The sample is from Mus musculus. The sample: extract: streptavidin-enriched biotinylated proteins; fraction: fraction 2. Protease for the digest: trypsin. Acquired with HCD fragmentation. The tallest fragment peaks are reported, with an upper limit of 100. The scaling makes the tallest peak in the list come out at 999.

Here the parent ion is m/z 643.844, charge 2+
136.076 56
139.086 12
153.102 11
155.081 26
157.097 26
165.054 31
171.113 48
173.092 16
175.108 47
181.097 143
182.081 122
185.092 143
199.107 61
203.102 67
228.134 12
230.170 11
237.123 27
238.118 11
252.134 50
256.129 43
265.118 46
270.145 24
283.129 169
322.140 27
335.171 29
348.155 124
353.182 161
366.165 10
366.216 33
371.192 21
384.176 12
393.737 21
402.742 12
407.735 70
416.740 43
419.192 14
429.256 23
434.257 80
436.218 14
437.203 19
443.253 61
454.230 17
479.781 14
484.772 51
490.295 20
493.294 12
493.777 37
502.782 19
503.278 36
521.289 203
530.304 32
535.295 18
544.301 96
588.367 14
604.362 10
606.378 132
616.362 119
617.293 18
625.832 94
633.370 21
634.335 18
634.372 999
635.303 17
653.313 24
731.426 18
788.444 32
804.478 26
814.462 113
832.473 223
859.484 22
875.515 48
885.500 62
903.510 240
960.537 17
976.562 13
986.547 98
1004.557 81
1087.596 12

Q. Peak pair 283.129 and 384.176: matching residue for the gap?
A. A difference of 101.047 is observed; it matches threonine (T), residue mass 101.048.

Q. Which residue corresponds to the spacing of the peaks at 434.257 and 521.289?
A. Gap 87.032: serine (S), residue mass 87.032.

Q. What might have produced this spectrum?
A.
1) (+304.21)-ESLPTATTY - near certain, 99%

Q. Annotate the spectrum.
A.
y1 +Y	182.081
y2 +T	283.129
y3 +T	384.176
y6 +PTA	653.313
b1 +(+304.21)-E	434.257
b2 +S	521.289
b3 +L	634.372
b4 +P	731.426
b5 +T	832.473
b6 +A	903.510
b7 +T	1004.557
y2-H2O	265.118
y3-H2O	366.165
y4-H2O	437.203
y6-H2O	635.303
b2-H2O	503.278
b3-H2O	616.362
b5-H2O	814.462
b6-H2O	885.500
b7-H2O	986.547
b8-H2O	1087.596
a2	493.294
a3	606.378
a5	804.478
a6	875.515
a7	976.562
internal-TA-H2O	155.081
internal-PT-CO	171.113
internal-TA	173.092
internal-TT-CO	175.108
internal-PT-H2O	181.097
internal-TT-H2O	185.092
internal-PT	199.107
internal-TT	203.102
internal-PTA-H2O	252.134
internal-PTA	270.145
internal-PTAT	371.192
immonium Y	136.076

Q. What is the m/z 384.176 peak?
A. m/z 384.176, ion y3, the last 3 residues (TTY), charge 1+.

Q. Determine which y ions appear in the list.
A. y1, y2, y3 and y6.

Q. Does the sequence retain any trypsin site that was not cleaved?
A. There are none.